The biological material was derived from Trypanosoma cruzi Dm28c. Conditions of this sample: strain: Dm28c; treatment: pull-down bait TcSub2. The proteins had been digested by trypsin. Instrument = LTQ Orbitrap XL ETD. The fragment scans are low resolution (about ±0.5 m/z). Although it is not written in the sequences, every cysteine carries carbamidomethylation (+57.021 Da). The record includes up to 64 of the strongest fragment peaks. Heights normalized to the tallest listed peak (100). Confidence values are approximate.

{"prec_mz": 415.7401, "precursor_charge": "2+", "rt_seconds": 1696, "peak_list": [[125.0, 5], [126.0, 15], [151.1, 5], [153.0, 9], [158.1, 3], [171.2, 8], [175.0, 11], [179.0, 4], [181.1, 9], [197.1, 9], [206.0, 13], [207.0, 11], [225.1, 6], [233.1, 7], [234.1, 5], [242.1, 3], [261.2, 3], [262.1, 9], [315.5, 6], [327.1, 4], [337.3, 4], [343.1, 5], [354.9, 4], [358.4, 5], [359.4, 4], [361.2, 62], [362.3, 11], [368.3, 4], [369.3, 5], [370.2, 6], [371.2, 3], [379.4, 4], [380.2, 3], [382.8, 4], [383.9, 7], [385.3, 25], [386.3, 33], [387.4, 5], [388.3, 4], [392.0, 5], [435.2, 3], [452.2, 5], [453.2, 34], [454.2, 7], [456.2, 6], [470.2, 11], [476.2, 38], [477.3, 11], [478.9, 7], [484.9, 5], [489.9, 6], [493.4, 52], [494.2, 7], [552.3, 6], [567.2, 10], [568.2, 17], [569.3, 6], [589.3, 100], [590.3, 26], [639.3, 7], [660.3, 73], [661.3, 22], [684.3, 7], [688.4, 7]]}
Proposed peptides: {"[Acetyl]-KALDVSR": "90%"}
PTMs: acetylation on the N-terminus | Monoisotopic mass: 829.4658 Da | Matched intensity: 56% | Bond coverage: 6 of 6 | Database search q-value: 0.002 | Protein: RNA helicase (TCDM_04204, V5B1V6) | Position in protein: 179-185 | Protein's organism: Trypanosoma cruzi | Observed mass: 829.466 Da
Explained peaks: y5 (589.3), y6 (660.3), y3 (361.2), y4 (476.2), b4-NH3 (453.2), y5 M+1 (590.3), y6 M+1 (661.3), y4 M+1 (477.3), y3 M+1 (362.3), b4 (470.2), y1 (175.0), y2 (262.1), b1 (171.2), b4-NH3 M+1 (454.2), b6-NH3 (639.3), b5-NH3 (552.3), b2-NH3 (225.1), b4-H2O (452.2), y3-H2O (343.1), a3 (327.1), b2 (242.1)